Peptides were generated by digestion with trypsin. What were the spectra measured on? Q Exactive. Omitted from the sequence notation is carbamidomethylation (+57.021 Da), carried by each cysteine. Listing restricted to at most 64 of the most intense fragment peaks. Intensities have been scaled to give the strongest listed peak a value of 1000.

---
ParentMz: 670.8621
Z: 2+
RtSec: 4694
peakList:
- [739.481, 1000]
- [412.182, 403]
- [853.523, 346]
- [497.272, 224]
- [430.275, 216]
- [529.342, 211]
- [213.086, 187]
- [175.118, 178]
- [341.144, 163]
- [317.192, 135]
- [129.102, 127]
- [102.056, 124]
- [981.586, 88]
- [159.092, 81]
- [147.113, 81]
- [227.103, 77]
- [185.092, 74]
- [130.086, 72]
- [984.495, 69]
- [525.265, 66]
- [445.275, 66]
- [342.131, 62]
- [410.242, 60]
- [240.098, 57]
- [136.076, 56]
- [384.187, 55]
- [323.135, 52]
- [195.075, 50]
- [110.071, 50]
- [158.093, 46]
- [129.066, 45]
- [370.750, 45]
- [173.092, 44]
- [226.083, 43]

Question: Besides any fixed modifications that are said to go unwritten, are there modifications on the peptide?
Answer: No reportable modification.

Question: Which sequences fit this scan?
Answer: ETEQNPIVLAAR
Certainty: high

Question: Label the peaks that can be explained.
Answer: a1 (102.056) | y1-17 (158.093) | y1 (175.118) | b2-18 (213.086) | y3 (317.192) | b3-18 (342.131) | y4 (430.275) | y5 (529.342) | y7 (739.481) | y8 (853.523) | y9 (981.586)

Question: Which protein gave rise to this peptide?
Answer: THO complex subunit 2 (SHCRBa_103_C06_R_220, A0A059Q143, Saccharum hybrid), residues 538 to 549.

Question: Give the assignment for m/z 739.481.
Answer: mz=739.481; ion=y7; description=the last 7 residues (PIVLAAR), charge 1+

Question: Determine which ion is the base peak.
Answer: Ion: y7. m/z: 739.481. Corresponds to the last 7 residues (PIVLAAR), charge 1+.